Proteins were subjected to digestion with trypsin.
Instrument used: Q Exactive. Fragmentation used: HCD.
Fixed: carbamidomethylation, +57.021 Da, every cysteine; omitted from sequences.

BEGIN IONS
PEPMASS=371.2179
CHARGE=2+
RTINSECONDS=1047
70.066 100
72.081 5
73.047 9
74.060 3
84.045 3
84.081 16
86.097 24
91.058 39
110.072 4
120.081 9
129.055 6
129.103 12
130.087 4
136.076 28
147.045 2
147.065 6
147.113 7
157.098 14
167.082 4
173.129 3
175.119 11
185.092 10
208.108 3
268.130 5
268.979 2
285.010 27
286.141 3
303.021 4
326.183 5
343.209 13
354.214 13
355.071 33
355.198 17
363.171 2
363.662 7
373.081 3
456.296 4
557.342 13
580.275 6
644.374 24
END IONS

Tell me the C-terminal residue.
Arginine, symbol R.

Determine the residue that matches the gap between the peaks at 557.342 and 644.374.
The match is serine (S): gap 87.032, residue mass 87.032.

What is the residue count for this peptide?
7 residues.

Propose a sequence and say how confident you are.
PSTLPAR, probability 85%; else something else, probability 15%

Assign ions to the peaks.
70.07 → imm(P)
644.37 → y(6)
86.10 → imm(L/I)
157.10 → a(2)
557.34 → y(5)
343.21 → y(3)
175.12 → y(1)
185.09 → b(2)
326.18 → y(3)-NH3
268.13 → b(3)-H2O
456.30 → y(4)
167.08 → b(2)-H2O
286.14 → b(3)
74.06 → imm(T)

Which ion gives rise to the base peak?
The annotation at m/z 70.066 is imm(P), which stands for the immonium ion of proline.